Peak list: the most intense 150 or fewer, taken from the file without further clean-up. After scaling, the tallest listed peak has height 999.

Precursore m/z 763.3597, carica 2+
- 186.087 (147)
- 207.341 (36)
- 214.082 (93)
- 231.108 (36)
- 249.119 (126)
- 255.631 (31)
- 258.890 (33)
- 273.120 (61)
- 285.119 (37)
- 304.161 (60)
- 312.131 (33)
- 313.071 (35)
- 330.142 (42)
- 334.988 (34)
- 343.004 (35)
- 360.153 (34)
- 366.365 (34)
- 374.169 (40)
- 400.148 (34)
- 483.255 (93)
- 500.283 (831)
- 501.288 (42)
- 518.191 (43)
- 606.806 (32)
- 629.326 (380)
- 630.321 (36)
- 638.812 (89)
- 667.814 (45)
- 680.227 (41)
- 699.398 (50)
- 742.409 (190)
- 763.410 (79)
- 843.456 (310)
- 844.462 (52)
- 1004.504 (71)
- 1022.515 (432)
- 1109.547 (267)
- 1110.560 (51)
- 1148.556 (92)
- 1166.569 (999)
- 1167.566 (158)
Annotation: none
Possible peptides: no reliable match
Precursor neutral mass: 1524.705 Da

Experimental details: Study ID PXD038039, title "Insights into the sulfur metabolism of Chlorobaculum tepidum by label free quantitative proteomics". Species sampled: Chlorobaculum tepidum TLS. The sample: material: extracellular sulfur globules; time: 20 hours post incubation. Proteolytic enzyme: trypsin. Fragmented using HCD.